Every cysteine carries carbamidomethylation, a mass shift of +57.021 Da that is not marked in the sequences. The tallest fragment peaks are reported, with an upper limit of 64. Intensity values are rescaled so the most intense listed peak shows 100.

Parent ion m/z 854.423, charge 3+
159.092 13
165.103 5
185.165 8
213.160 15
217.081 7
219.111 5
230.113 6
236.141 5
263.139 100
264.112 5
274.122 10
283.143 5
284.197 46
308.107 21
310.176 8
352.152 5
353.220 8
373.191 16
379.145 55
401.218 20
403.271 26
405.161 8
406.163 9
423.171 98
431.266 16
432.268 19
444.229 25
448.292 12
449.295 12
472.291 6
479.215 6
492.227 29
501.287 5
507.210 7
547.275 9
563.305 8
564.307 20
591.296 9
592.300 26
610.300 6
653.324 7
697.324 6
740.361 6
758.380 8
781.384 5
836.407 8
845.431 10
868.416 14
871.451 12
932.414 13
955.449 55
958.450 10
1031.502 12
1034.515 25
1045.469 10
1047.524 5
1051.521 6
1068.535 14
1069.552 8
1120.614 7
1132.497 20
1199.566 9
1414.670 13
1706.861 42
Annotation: 310.176 [y2 +YK] | 653.324 [y5 +NTQ] | 781.384 [y6 +Q] | 868.416 [y7 +S] | 955.449 [y8 +S] | 1068.535 [y9 +L] | 1199.566 [y10 +M] | 1414.670 [y13 +GSA] | 217.081 [b2 +SE] | 871.451 [b8] | 1034.515 [b9 +Y] | 740.361 [b7-H2O]
Proposed peptides:
1) SELQTQALYIGSAMLSSQNTQYK (confidence 99%)
Modified residues: none
Monoisotopic mass: 2560.2479 Da
Matched intensity: 17%
Backbone bonds with an ion: 11 of 22
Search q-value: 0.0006
From protein: HEAT repeat-containing protein 1 (Heatr1, G3X9B1)
Taxon: Mus musculus
Order not fixed by the main ion series: S1-E2, L3-L8, G11-A13, N19-Q21, Y22-K23

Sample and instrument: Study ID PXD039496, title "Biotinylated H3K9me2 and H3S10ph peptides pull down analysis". This one is from Mus musculus. Sample conditions: strain: EGFP-SSC cell line; material: spermatogonial stem cell lysate; treatment: H3S10ph peptide bait; time: 48 h differentiation co-culture; extract: biotin-streptavidin peptide pull-down, on-bead digest. Enzyme: trypsin. Which instrument? Orbitrap Fusion Lumos. The peak lists were processed by MaxQuant, which moves fragments of known charge to their 1+ m/z.